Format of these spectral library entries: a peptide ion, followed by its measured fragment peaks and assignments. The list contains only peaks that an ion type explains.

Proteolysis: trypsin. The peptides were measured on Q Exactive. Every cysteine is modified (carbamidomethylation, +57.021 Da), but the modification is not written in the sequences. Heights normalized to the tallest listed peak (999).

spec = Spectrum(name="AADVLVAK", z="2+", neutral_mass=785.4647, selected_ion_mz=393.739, ions={72.081: (586, "V immonium"), 84.081: (171, "K-NH3 immonium"), 86.097: (999, "L/I immonium"), 88.040: (69, "D immonium"), 115.087: (160, "a(2)"), 129.102: (344, "y(1)-H2O"), 130.086: (117, "y(1)-NH3"), 143.081: (103, "b(2)"), 147.113: (226, "y(1)"), 201.123: (123, "y(2)-NH3"), 218.149: (28, "y(2)"), 258.110: (22, "b(3)"), 328.186: (23, "int. DVL"), 430.304: (22, "y(4)"), 644.397: (29, "y(6)")})
Confidence: confident, 98%

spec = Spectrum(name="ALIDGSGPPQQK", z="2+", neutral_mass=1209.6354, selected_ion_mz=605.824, ions={157.134: (904, "a(2)"), 185.129: (694, "b(2)"), 201.124: (82, "int. ID-CO"), 229.119: (84, "int. ID"), 258.146: (67, "y(2)-NH3"), 275.172: (47, "y(2)"), 298.213: (48, "b(3)"), 500.284: (199, "y(4)"), 597.336: (523, "y(5)"), 654.357: (430, "y(6)"), 741.394: (140, "y(7)"), 798.412: (686, "y(8)"), 895.427: (77, "y(9)-H2O"), 913.440: (999, "y(9)"), 1008.510: (62, "y(10)-H2O"), 1026.521: (436, "y(10)")})
Confidence: confident, 99%

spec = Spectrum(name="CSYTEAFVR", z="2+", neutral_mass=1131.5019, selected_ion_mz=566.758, ions={158.092: (60, "y(1)-NH3"), 173.092: (70, "int. EA-CO"), 175.119: (550, "y(1)"), 201.087: (60, "int. EA"), 219.113: (52, "int. AF"), 220.075: (600, "a(2)"), 230.060: (211, "b(2)-H2O"), 248.070: (445, "b(2)"), 257.161: (74, "y(2)-NH3"), 274.187: (112, "y(2)"), 302.137: (51, "int. TEA"), 393.123: (228, "b(3)-H2O"), 411.133: (131, "b(3)"), 421.256: (126, "y(3)"), 492.296: (616, "y(4)"), 603.328: (58, "y(5)-H2O"), 604.307: (183, "y(5)-NH3"), 621.336: (510, "y(5)"), 722.384: (979, "y(6)"), 867.439: (57, "y(7)-H2O"), 885.448: (999, "y(7)"), 954.475: (127, "y(8)-H2O"), 972.480: (440, "y(8)")})
Confidence: confident, 99%

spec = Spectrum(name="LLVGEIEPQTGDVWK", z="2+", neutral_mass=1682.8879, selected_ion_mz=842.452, ions={157.097: (33, "int. VG"), 159.092: (40, "W immonium"), 199.180: (449, "a(2)"), 227.175: (815, "b(2)"), 243.133: (62, "int. EI"), 286.139: (192, "int. VGE"), 326.244: (60, "b(3)"), 333.191: (61, "y(2)"), 399.222: (99, "int. LVGE"), 512.306: (83, "b(5)"), 604.313: (61, "y(5)"), 930.467: (999, "y(8)"), 1059.509: (284, "y(9)"), 1172.594: (225, "y(10)"), 1173.598: (229, "y(10) M+1"), 1358.668: (525, "y(12)"), 1457.716: (71, "y(13)")})
Confidence: confident, 99%

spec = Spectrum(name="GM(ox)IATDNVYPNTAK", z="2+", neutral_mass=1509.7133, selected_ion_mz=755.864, ions={201.124: (38, "y(2)-NH3"), 205.065: (943, "b(2)"), 212.104: (52, "int. PN"), 290.154: (80, "a(3)"), 313.151: (73, "int. PNT"), 318.149: (341, "b(3)"), 319.198: (57, "y(3)"), 384.186: (48, "int. PNTA"), 530.295: (999, "y(5)"), 693.358: (386, "y(6)"), 792.433: (65, "y(7)"), 906.473: (76, "y(8)"), 1122.554: (275, "y(10)"), 1193.576: (289, "y(11)"), 1306.664: (69, "y(12)")})
Confidence: confident, 99%